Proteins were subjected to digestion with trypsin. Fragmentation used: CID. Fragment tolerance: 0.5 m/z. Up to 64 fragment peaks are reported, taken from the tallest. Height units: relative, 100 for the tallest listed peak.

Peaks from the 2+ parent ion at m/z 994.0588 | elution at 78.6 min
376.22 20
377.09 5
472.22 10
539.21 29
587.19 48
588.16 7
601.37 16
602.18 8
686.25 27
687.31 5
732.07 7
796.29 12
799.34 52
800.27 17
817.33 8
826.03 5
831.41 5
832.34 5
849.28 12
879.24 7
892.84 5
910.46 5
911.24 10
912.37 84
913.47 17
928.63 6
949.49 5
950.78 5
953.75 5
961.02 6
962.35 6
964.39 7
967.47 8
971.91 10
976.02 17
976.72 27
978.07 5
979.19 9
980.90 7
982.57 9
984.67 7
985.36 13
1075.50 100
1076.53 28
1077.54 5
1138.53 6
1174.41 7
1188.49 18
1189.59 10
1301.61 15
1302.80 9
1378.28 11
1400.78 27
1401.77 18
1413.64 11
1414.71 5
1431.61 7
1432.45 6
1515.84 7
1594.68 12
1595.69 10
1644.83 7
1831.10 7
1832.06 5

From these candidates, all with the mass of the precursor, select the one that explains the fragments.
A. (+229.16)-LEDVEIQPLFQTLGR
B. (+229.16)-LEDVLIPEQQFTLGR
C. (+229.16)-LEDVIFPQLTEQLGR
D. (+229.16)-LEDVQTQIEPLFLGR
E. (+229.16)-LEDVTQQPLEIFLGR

(+229.16)-LEDVLIPEQQFTLGR (B). The b and y ions that match come to 9 for A, 14 for B, 10 for C, 8 for D and 7 for E.

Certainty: 99%
Matched peaks:
| m/z | ion |
|---|---|
| 1075.50 | y9 |
| 912.37 | b6 |
| 799.34 | b5 |
| 587.19 | b3 |
| 1076.53 | y9 M+1 |
| 686.25 | b4 |
| 1400.78 | y12 |
| 1401.77 | y12 M+1 |
| 1188.49 | y10 |
| 913.47 | b6 M+1 |
| 800.27 | b5 M+1 |
| 1301.61 | y11 |
| 849.28 | y7 |
| 472.22 | b2 |
| 1189.59 | y10 M+1 |
| 1302.80 | y11 M+1 |
| 1644.83 | y14 |
| 1515.84 | y13 |
| 588.16 | b3 M+1 |
| 1138.53 | b8 |
| 687.31 | b4 M+1 |
| 832.34 | y7-NH3 |
| 831.41 | y7-H2O |